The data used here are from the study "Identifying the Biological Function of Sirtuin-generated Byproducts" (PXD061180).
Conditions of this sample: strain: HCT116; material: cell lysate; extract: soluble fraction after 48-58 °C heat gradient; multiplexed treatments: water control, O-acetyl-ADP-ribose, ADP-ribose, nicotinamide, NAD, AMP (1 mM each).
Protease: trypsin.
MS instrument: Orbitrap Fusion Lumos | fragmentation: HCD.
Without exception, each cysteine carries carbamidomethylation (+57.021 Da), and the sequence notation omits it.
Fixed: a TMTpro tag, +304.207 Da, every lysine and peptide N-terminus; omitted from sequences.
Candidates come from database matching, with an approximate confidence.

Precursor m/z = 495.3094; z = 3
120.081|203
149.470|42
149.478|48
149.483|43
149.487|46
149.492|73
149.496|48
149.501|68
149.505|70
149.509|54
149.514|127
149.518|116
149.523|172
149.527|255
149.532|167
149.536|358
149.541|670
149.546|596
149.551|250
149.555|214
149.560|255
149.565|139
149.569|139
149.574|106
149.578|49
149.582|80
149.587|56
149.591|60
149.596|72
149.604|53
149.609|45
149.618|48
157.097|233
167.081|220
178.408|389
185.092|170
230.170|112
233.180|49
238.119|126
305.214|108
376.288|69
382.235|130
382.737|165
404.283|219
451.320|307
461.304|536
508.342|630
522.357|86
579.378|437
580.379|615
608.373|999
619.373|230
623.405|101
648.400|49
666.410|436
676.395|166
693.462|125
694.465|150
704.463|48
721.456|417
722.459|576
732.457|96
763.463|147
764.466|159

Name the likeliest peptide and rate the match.
* VGFLPSAGK (prob. 99%)

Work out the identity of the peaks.
imm F (120.081), tag ion (305.214), a_1 (376.288), y_5++ (382.235), b_1 (404.283), y_1 (451.320), b_2 (461.304), y_2 (508.342), y_3 (579.378), a_3 (580.379), b_3 (608.373), y_4-H2O (648.400), y_4 (666.410), a_4 (693.462), b_4 (721.456), y_5 (763.463)

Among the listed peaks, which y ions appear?
y1, y2, y3, y4 and y5.

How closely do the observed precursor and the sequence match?
From the calculated m/z, 495.3091, an error of +0.6 ppm follows.

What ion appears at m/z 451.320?
Peak at m/z 451.320, assigned y_1: the last residue (K), charge 1+.

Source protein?
Acylamino-acid-releasing enzyme (APEH, P13798), residues 435 to 443.